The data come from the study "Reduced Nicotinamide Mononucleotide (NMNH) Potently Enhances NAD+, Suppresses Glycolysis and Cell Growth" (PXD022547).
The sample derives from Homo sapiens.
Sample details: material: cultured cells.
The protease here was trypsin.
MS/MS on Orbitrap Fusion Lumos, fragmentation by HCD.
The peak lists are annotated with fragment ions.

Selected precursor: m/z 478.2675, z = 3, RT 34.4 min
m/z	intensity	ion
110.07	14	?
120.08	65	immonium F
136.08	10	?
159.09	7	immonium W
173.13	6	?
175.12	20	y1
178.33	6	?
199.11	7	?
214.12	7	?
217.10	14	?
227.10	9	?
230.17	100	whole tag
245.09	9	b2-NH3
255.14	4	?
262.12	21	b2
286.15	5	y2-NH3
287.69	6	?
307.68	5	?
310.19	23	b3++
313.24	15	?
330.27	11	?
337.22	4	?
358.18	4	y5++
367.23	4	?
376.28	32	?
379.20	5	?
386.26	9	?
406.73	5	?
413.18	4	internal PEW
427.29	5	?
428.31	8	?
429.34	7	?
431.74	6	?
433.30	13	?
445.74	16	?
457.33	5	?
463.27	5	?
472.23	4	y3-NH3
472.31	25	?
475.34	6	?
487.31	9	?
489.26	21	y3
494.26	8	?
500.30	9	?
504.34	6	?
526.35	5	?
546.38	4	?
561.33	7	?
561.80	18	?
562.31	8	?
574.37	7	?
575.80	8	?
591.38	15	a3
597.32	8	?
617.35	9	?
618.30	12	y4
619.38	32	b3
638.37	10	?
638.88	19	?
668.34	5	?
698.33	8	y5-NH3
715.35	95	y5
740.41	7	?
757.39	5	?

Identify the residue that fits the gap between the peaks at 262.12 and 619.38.
Gap of 357.26 observed, consistent with residue mass 357.26 for lysine (K) with a TMT 6/10/11-plex tag.

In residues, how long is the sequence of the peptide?
9 residues in total.

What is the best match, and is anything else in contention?
* FNK[TMT6plex]VPEWQR [near certain]

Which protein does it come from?
DnaJ homolog subfamily C member 13 (DNAJC13, O75165), residues 694 to 702.

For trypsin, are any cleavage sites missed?
Missed cleavages: 1; C-terminal to K3.